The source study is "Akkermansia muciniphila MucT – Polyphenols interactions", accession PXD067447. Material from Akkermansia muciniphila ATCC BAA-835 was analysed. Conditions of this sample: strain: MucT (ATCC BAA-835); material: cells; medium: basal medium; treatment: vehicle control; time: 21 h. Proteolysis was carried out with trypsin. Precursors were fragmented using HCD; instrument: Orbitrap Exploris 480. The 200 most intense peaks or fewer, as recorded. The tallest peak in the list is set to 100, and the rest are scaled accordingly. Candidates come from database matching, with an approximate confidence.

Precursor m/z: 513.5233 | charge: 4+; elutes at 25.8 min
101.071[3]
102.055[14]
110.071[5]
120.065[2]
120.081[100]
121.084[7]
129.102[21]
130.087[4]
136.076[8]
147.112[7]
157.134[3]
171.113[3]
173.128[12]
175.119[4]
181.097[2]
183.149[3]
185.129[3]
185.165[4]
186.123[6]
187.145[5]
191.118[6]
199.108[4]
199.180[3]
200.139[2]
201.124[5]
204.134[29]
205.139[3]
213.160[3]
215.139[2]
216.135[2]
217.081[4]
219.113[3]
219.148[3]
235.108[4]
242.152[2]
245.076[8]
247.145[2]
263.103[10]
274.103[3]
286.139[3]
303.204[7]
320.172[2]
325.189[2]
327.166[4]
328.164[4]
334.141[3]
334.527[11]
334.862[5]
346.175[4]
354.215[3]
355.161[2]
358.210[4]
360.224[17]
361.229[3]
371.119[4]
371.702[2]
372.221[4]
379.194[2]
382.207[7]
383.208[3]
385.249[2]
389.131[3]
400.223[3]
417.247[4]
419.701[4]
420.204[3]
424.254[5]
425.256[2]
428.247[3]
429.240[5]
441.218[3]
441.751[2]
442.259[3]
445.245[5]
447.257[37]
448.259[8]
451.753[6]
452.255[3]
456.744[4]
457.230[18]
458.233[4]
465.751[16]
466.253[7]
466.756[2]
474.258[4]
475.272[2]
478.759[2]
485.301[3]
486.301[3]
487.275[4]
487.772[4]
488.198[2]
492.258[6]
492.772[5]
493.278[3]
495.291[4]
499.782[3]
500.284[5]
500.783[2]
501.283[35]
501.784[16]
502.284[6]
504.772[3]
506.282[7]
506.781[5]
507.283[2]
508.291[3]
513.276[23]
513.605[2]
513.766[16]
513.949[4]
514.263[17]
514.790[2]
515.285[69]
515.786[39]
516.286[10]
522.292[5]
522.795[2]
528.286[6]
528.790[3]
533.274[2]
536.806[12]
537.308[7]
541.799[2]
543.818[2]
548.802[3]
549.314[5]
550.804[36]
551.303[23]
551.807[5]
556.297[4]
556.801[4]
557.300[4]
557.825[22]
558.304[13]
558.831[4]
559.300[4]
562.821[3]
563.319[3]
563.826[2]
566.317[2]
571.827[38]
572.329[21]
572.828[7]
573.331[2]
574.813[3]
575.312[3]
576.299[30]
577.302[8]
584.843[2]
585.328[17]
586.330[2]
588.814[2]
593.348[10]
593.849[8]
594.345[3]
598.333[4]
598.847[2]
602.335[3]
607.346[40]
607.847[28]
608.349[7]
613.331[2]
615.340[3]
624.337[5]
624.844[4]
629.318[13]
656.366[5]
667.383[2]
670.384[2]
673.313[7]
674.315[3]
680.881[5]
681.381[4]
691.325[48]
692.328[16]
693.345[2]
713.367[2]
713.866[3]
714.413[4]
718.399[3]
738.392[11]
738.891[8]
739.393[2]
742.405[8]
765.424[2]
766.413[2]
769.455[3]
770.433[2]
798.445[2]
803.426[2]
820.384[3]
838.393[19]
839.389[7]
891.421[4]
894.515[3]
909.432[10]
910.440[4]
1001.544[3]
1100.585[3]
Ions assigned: 102.06 -> imm(E); 110.07 -> imm(H); 120.08 -> imm(F); 121.08 -> imm(F) 13C; 129.10 -> y1-H2O; 130.09 -> y1-NH3; 136.08 -> imm(Y); 147.11 -> y1; 157.13 -> IA-CO internal; 171.11 -> PT-CO internal; 181.10 -> PT-H2O internal; 185.13 -> IA internal; 185.17 -> VI-CO internal; 186.12 -> y2-H2O; 191.12 -> AF-CO internal; 199.11 -> PT internal; 204.13 -> y2; 205.14 -> y2 13C; 213.16 -> VI internal; 217.08 -> ES internal; 219.11 -> AF internal; 219.15 -> FV-CO internal; 235.11 -> FD-CO internal; 245.08 -> DE internal; 247.15 -> FV internal; 263.10 -> FD internal; 274.10 -> ESG internal; 303.20 -> y3; 320.17 -> b2; 328.16 -> PTF-H2O internal; 334.14 -> AFD internal; 346.18 -> PTF internal; 360.22 -> y4; 361.23 -> y4 13C; 389.13 -> DESG internal; 419.70 -> y8^2; 420.20 -> y8^2 13C; 429.24 -> a3; 445.25 -> PTFV internal; 447.26 -> y5; 448.26 -> y5 13C; 456.74 -> b7-H2O^2; 457.23 -> b3; 458.23 -> b3 13C; 465.75 -> b7^2; 466.25 -> b7^2 13C; 466.76 -> b7^2 13C2; 506.28 -> b8-H2O^2; 506.78 -> b8-H2O^2 13C; 507.28 -> b8-H2O^2 13C2; 515.29 -> b8^2; 515.79 -> b8^2 13C; 516.29 -> b8^2 13C2; 562.82 -> b9-H2O^2; 563.32 -> b9-H2O^2 13C; 563.83 -> b9-H2O^2 13C2; 571.83 -> b9^2; 572.33 -> b9^2 13C; 572.83 -> b9^2 13C2; 573.33 -> b9^2 13C3; 576.30 -> y6; 577.30 -> y6 13C; 585.33 -> b4; 586.33 -> b4 13C; 607.35 -> b10^2; 607.85 -> b10^2 13C; 608.35 -> b10^2 13C2; 673.31 -> y7-H2O; 674.32 -> y7-H2O 13C; 680.88 -> b11^2; 681.38 -> b11^2 13C; 691.33 -> y7; 692.33 -> y7 13C; 738.39 -> b12^2; 738.89 -> b12^2 13C; 739.39 -> b12^2 13C2; 820.38 -> y8-H2O; 838.39 -> y8; 891.42 -> y9-H2O; 909.43 -> y9; 910.44 -> y9 13C
Proposed sequence: RYHKPTFVIAFDESGVGK (near certain, 99%)
Modifications: none; Chemical formula: C95H143N25O26; Monoisotopic mass: 2050.0636 Da; Share of listed intensity explained: 59%; Bond coverage: 14 of 17; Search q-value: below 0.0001; Source protein: Single-stranded-DNA-specific exonuclease RecJ (Amuc_0051, B2ULA8); Neutral mass: 2050.064 Da